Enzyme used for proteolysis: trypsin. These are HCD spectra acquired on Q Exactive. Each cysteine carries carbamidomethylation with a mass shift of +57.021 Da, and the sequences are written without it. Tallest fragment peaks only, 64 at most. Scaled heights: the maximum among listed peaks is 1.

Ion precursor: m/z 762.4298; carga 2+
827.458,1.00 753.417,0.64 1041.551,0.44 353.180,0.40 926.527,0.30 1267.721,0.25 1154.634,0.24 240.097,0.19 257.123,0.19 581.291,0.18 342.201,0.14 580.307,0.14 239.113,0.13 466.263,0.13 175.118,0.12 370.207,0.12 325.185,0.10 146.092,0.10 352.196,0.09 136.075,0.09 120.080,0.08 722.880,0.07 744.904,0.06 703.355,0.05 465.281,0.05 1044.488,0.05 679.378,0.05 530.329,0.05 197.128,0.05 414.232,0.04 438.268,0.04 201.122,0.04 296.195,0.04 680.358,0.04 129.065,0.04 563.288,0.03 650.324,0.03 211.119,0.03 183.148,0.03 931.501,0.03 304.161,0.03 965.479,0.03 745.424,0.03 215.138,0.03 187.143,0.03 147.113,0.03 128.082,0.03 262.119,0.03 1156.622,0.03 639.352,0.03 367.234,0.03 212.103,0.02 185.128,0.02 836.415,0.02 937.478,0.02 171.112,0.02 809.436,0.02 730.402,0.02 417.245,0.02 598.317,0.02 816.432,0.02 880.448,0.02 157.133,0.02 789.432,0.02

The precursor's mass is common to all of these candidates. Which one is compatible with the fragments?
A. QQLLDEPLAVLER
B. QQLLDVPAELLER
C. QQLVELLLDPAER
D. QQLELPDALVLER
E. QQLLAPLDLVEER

Answer B: QQLLDVPAELLER. Matched b and y ions: 10 for A, 14 for B, 8 for C, 7 for D and 7 for E.

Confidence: probable
Annotated peaks: y1 at 175.12; y2 at 304.16; y3 at 417.25; y4 at 530.33; y6 at 730.40; y7 at 827.46; y7 2+ at 414.23; y8 at 926.53; y9 at 1041.55; y10 at 1154.63; y11 at 1267.72; b2 at 257.12; b3 at 370.21; b5 at 598.32; b2-H2O at 239.11; b2-NH3 at 240.10; b3-H2O at 352.20; b3-NH3 at 353.18; b4-H2O at 465.28; b4-NH3 at 466.26; b5-H2O at 580.31; b5-NH3 at 581.29; b6-H2O at 679.38; b6-NH3 at 680.36; precursor-H2O 2+ at 753.42; int(VP) at 197.13; int(LLD) at 342.20